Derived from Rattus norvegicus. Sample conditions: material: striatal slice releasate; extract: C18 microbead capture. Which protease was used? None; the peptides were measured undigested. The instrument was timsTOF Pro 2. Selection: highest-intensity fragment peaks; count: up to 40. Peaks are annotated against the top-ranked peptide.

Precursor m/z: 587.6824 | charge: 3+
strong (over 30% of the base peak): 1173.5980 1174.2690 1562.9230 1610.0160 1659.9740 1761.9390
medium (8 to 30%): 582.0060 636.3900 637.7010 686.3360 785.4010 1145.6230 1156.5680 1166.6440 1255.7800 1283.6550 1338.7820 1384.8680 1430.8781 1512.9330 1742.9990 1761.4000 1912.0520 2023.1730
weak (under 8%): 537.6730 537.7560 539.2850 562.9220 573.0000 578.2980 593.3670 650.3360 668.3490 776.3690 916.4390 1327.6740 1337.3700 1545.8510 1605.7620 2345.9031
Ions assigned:
  1562.9230 y14+
  1659.9740 y15+
  1545.8510 y14-NH3+
  582.0060 precursor-NH3+++
Match: TPPKSPATPKQLRLIN (prob. 60%); or anything else (prob. 40%)
Precursor neutral mass: 1760.025 Da